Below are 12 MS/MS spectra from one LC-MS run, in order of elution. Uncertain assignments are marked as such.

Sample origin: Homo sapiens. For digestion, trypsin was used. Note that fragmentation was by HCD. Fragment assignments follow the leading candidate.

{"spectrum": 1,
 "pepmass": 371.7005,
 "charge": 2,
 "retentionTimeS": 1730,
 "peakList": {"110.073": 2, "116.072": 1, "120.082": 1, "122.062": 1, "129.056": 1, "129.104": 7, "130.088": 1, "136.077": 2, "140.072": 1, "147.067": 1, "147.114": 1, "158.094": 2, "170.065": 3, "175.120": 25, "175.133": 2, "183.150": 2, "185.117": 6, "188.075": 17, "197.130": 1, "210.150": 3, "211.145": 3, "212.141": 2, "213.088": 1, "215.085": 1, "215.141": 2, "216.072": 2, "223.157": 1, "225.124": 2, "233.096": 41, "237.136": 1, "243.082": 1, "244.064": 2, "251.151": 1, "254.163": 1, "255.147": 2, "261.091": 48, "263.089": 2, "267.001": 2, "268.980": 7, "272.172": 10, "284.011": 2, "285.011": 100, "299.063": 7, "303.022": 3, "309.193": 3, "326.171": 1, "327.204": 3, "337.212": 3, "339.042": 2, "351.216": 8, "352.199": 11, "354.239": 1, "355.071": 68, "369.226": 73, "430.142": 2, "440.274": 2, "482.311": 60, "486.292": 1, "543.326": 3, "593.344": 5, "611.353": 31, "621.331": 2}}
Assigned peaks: 175.120 = y1 +R, 272.172 = y2 +P, 369.226 = y3 +P, 482.311 = y4 +I, 611.353 = y5 +E, 261.091 = b2 +ME, 158.094 = y1-NH3, 254.163 = y2-H2O, 255.147 = y2-NH3, 351.216 = y3-H2O, 352.199 = y3-NH3, 593.344 = y5-H2O, 243.082 = b2-H2O, 233.096 = a2, 183.150 = int(IP-CO), 211.145 = int(IP)
Call: MEIPPR - 0.99

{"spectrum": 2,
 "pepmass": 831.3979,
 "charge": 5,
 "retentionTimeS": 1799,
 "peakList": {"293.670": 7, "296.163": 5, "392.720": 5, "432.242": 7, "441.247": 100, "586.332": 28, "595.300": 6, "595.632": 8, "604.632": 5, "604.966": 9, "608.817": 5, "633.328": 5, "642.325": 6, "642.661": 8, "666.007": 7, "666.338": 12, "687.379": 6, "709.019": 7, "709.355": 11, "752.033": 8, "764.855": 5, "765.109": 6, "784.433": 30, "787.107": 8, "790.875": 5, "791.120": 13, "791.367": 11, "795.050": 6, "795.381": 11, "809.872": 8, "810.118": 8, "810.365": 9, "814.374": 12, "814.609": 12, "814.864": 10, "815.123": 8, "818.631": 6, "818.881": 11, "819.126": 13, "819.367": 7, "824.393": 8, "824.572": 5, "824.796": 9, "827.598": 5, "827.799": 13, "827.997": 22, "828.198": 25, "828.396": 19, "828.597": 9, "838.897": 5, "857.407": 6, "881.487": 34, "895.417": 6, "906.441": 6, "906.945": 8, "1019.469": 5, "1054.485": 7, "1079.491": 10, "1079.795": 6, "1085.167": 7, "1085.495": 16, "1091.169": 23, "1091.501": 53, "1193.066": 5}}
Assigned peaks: 586.332 = y5, 293.670 = y5++, 687.379 = y6 +T, 784.433 = y7 +P, 392.720 = y7++, 881.487 = y8 +P, 441.247 = y8++, 1079.491 = y28+++, 608.817 = b10++, 906.441 = b15++, 604.632 = b15+++, 642.325 = b16+++ +L, 666.007 = b17+++ +A, 709.019 = b18+++ +E, 752.033 = b19+++ +E, 795.050 = b20+++ +E, 895.417 = b23+++ +GED, 1019.469 = b26+++ +KED, 1091.169 = b28+++ +SQ, 432.242 = y8-H2O++, 827.598 = p-H2O^5, 827.799 = p-NH3^5, 296.163 = int(PPT), 604.966 = b15+++ isotope, 642.661 = b16+++ isotope, 666.338 = b17+++ isotope, 709.355 = b18+++ isotope, 795.381 = b20+++ isotope, 827.997 = p-NH3^5 isotope, 828.198 = p-NH3^5 2nd isotope, 828.396 = p-NH3^5 3rd isotope, 906.945 = b15++ isotope, 1091.501 = b28+++ isotope
Call: YKNRPGLSYHYAHSHLAEEEGEDKEDSQPPTPVSQR picked at isotope +1 - 0.85 or none of these - 0.15

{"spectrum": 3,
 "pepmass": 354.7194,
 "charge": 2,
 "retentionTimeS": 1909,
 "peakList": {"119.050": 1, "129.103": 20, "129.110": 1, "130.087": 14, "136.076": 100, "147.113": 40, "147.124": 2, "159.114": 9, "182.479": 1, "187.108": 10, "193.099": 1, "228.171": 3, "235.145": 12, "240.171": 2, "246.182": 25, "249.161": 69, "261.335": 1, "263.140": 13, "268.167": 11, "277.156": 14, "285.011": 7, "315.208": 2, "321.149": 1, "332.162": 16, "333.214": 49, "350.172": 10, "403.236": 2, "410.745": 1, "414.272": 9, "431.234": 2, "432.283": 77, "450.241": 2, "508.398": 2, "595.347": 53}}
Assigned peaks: 147.113 = y1 +K, 246.182 = y2 +V, 333.214 = y3 +S, 432.283 = y4 +V, 595.347 = y5 +Y, 277.156 = b2 +LY, 129.103 = y1-H2O, 130.087 = y1-NH3, 228.171 = y2-H2O, 414.272 = y4-H2O, 249.161 = a2, 159.114 = int(VS-CO), 187.108 = int(VS), 235.145 = int(YV-CO), 263.140 = int(YV), 332.162 = int(YVS-H2O), 350.172 = int(YVS), 136.076 = Imm-Y
Call: LYVSVK - 0.99

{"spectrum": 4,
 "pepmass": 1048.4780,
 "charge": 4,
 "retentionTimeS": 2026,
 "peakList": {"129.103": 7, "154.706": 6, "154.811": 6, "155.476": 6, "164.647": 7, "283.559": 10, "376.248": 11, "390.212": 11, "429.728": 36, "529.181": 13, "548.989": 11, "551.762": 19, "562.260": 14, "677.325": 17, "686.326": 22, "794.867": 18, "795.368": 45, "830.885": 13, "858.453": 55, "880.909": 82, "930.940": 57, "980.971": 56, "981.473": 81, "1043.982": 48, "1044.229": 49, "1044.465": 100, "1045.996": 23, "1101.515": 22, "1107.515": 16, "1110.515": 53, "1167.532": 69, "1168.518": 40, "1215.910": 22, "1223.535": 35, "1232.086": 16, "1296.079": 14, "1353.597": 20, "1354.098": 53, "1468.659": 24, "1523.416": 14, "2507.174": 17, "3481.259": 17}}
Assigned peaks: 390.212 = y3 +QSR, 562.260 = y5 +GD, 858.453 = y8 +PAK, 429.728 = y8++, 551.762 = y10++ +ED, 794.867 = y15++, 880.909 = y17++ +TA, 980.971 = y19++ +TV, 1167.532 = y22++ +DEE, 1296.079 = y24++ +EQ, 1353.597 = y25++ +D, 686.326 = b14++, 677.325 = b14-H2O++, 1043.982 = p-NH3++++, 795.368 = y15++ isotope, 981.473 = y19++ isotope, 1044.229 = p-NH3++++ isotope, 1354.098 = y25++ isotope
Call: DSENTPVKGGTVADLDEQDEETVTAGGKEDEDPAKGDQSR picked at isotope +1 - 0.90

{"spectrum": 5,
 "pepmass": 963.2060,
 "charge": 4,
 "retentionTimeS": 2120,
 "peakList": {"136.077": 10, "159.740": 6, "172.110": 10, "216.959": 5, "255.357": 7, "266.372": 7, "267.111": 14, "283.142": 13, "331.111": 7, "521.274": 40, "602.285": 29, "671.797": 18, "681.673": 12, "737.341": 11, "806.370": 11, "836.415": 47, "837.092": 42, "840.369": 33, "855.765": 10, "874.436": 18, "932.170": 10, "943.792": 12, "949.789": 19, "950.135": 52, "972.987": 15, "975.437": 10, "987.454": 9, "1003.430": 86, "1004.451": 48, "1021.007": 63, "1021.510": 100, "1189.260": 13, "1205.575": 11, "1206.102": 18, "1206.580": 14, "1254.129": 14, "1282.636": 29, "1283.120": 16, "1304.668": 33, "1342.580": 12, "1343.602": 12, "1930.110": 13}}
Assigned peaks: 521.274 = y4, 874.436 = y7 +PQQ, 1304.668 = y11, 1021.007 = y18++, 1205.575 = y22++, 1254.129 = y23++ +P, 836.415 = y23+++, 1282.636 = y24++ +G, 267.111 = b2 +HE, 840.369 = b7, 1003.430 = b8 +Y, 1342.580 = b12, 671.797 = b12++, 806.370 = b23+++, 975.437 = a8, 283.142 = int(PGQ), 136.077 = Imm-Y, 1021.510 = y18++ isotope
Call: HEPYGQQYPGQGPPSGQPPYGGHQPGLYPQQPNYK picked at isotope +1 - 0.90

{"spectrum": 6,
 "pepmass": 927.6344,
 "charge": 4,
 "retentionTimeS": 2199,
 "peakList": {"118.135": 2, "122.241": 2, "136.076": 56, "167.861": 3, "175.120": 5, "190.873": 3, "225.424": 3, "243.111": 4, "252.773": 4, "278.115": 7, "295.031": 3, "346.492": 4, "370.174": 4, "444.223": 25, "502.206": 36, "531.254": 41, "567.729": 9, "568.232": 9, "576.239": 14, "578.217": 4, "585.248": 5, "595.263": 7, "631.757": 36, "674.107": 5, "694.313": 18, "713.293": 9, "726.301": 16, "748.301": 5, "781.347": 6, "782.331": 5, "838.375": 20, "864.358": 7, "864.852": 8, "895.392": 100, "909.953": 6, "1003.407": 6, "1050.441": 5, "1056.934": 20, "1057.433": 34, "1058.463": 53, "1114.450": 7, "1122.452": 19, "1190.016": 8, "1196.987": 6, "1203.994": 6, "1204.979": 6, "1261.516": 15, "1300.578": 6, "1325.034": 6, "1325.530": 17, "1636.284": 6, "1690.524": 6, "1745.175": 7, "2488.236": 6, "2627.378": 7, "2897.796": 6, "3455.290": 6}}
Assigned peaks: 175.120 = y1 +R, 444.223 = y4 +GPD, 531.254 = y5 +S, 694.313 = y6 +Y, 781.347 = y7 +S, 838.375 = y8 +G, 895.392 = y9 +G, 1058.463 = y10 +Y, 1300.578 = y12 +NQ, 595.263 = b5, 726.301 = b6 +M, 1003.407 = b8 +YN, 502.206 = b8++, 567.729 = b9++ +M, 631.757 = b10++ +Q, 713.293 = b11++ +Y, 864.358 = b14++ +SSQ, 1056.934 = b17++ +QQE, 1122.452 = b18++ +M, 1203.994 = b19++ +Y, 1325.034 = b21++ +NQ, 370.174 = y3-NH3, 585.248 = y11-NH3++, 748.301 = b12-NH3++, 243.111 = int(NQ), 278.115 = int(YN), 136.076 = Imm-Y, 568.232 = b9++ isotope, 864.852 = b14++ isotope, 1057.433 = b17++ isotope, 1325.530 = b21++ isotope
Call: RHEGDMYNMQYSSQQQEMYNQYGGSYSGPDR picked at isotope +1 - 0.90

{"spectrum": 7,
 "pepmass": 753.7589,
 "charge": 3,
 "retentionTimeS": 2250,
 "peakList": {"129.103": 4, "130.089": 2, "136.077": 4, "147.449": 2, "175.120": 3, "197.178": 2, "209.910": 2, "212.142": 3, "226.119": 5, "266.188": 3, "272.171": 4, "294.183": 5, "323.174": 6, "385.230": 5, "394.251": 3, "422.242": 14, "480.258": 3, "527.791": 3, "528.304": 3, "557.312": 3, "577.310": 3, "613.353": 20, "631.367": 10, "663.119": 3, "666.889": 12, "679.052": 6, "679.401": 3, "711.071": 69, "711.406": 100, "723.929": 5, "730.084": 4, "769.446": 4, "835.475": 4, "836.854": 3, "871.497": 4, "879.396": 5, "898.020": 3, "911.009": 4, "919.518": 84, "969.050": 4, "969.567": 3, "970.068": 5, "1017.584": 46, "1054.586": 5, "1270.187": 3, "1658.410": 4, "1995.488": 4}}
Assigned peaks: 175.120 = y1 +R, 769.446 = y6, 385.230 = y6++, 631.367 = y11++, 666.889 = y12++ +A, 835.475 = y15++ +SHI, 919.518 = y17++ +PA, 969.050 = y18++ +V, 1017.584 = y19++ +P, 711.071 = y20+++ +P, 730.084 = y21+++ +G, 226.119 = b3 +AGP, 323.174 = b4 +P, 422.242 = b5 +V, 911.009 = y17-NH3++, 294.183 = int(PPV), 577.310 = int(PASHIA), 711.406 = y20+++ isotope
Call: AGPPVPASHIAPAPVQPPMIRR - 0.90

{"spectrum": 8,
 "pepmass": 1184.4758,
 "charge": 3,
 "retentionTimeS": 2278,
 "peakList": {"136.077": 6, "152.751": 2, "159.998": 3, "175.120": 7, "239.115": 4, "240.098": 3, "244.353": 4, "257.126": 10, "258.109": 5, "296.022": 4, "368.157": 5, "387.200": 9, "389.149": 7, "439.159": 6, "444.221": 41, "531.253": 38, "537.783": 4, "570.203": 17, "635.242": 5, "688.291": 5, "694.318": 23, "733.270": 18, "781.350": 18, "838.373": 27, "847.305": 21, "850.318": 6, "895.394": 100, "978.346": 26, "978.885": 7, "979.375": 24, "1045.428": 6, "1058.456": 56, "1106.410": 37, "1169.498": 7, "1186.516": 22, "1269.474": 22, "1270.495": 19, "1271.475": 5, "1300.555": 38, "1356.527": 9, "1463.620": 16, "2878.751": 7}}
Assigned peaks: 175.120 = y1 +R, 387.200 = y3 +PD, 444.221 = y4 +G, 531.253 = y5 +S, 694.318 = y6 +Y, 781.350 = y7 +S, 838.373 = y8 +G, 895.394 = y9 +G, 1058.456 = y10 +Y, 1186.516 = y11 +Q, 1300.555 = y12 +N, 1463.620 = y13 +Y, 439.159 = b4, 570.203 = b5 +M, 733.270 = b6 +Y, 847.305 = b7 +N, 978.346 = b8 +M, 1106.410 = b9 +Q, 1269.474 = b10 +Y, 635.242 = b10++, 978.885 = b16++, 257.126 = y5-H2O++, 1169.498 = y11-NH3, 1045.428 = y18-H2O++, 239.115 = a2, 240.098 = int(QE-H2O), 258.109 = int(QE), 389.149 = int(QEM), 136.077 = Imm-Y
Call: HEGDMYNMQYSSQQQEMYNQYGGSYSGPDR picked at isotope +1 - 0.90

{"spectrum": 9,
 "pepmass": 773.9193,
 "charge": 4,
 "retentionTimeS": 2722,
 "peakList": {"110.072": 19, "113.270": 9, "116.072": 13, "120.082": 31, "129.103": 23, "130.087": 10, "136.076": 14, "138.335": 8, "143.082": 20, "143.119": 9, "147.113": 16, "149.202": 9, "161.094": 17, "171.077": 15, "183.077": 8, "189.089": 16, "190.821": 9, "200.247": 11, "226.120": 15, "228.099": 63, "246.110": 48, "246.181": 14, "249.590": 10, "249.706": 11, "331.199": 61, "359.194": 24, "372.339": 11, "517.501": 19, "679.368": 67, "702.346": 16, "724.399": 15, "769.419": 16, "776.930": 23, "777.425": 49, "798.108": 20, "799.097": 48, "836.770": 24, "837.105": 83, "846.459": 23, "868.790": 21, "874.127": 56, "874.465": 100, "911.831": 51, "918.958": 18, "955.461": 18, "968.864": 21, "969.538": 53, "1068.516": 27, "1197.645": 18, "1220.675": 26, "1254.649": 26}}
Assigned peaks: 147.113 = y1 +K, 246.181 = y2 +V, 776.930 = y14++, 874.127 = y25+++, 911.831 = y26+++ +I, 189.089 = b2 +ST, 246.110 = b3 +G, 359.194 = b4 +L, 1254.649 = b13, 129.103 = y1-H2O, 130.087 = y1-NH3, 171.077 = b2-H2O, 228.099 = b3-H2O, 161.094 = a2, 331.199 = a4, 769.419 = p-NH3++++, 110.072 = Imm-H, 136.076 = Imm-Y, 777.425 = y14++ isotope, 874.465 = y25+++ isotope
Call: STGLILDSGATHTTAIPVHDGYVLQQGIVK picked at isotope +1 - 0.40 or STGLILDSGATHTTAIPVHDGYVLQ[Deamidated]QGIVK - 0.25 or STGLILDSGATHTTAIPVHDGYVLQQ[Deamidated]GIVK - 0.25

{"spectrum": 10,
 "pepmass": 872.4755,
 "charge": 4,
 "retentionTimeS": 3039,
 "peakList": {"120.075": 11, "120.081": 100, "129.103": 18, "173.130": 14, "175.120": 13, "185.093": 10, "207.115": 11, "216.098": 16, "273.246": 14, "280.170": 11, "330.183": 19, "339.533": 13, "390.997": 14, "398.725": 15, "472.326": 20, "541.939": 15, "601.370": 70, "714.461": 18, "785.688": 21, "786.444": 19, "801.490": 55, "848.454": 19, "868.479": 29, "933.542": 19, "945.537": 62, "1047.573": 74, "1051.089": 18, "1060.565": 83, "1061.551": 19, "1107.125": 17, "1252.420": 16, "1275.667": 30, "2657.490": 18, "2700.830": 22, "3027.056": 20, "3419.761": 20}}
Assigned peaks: 175.120 = y1 +R, 472.326 = y4 +ALL, 601.370 = y5 +E, 714.461 = y6 +L, 801.490 = y7 +S, 945.537 = y9 +GS, 1060.565 = y10 +D, 1275.667 = y12 +SQ, 330.183 = b3-H2O, 173.130 = a2, 185.093 = int(PS), 216.098 = int(SQ), 120.081 = Imm-F
Call: LSFPSIKPDTDQTLKKEGLISQDGSSLEALLR - 0.90

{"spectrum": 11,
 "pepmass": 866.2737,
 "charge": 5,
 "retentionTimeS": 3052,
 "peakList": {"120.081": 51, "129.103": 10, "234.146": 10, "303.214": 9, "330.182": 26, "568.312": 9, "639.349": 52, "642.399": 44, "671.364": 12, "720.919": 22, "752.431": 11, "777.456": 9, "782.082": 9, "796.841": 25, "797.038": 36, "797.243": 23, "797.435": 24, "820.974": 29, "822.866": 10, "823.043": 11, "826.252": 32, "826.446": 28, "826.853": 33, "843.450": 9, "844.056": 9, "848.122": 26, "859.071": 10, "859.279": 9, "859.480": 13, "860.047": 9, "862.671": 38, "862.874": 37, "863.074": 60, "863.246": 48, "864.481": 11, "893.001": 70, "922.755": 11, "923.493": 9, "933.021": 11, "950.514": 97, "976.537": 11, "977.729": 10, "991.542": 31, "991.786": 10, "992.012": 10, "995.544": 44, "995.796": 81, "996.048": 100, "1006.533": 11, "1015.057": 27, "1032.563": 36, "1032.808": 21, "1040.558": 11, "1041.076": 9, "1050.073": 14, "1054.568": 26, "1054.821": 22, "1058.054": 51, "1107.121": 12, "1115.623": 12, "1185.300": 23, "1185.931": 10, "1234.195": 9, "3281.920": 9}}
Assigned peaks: 303.214 = y2 +KR, 642.399 = y5 +PLE, 720.919 = y12++, 777.456 = y13++ +L, 820.974 = y14++ +S, 864.481 = y15++ +S, 893.001 = y16++ +G, 950.514 = y17++ +D, 1058.054 = y19++ +SQ, 1185.300 = y32+++, 1050.073 = b19++, 848.122 = b23+++, 330.182 = b3-H2O, 1041.076 = b19-H2O++, 862.671 = p-NH3^5, 120.081 = Imm-F, 862.874 = p-NH3^5 isotope, 863.074 = p-NH3^5 2nd isotope
Call: LSFPSIKPDTDQTLKKEGLISQDGSSLEALLRTDPLEKR picked at isotope +1 - 0.90

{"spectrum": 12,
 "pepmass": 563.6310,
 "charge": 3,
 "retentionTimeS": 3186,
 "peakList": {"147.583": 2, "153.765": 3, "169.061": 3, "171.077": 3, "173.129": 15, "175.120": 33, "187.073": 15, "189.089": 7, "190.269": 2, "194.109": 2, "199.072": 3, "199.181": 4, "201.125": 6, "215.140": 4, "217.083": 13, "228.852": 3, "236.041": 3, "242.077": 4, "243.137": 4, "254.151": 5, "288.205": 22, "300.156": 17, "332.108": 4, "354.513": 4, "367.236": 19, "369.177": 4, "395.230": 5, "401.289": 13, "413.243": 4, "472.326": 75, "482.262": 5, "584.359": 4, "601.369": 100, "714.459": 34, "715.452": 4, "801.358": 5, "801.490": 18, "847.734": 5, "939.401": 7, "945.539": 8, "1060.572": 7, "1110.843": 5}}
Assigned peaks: 175.120 = y1 +R, 288.205 = y2 +L, 401.289 = y3 +L, 472.326 = y4 +A, 601.369 = y5 +E, 714.459 = y6 +L, 801.490 = y7 +S, 945.539 = y9 +GS, 1060.572 = y10 +D, 187.073 = b2 +EG, 300.156 = b3 +L, 413.243 = b4 +I, 801.358 = b8, 169.061 = b2-H2O, 395.230 = b4-H2O, 482.262 = b5-H2O, 173.129 = int(IS-CO), 189.089 = int(SQ[Deamidated]-CO), 199.072 = int(SQ[Deamidated]-H2O), 201.125 = int(IS), 215.140 = int(LE-CO), 217.083 = int(SQ[Deamidated]), 243.137 = int(LE), 332.108 = int(SQ[Deamidated]D)
Call: EGLISQ[Deamidated]DGSSLEALLR - 0.95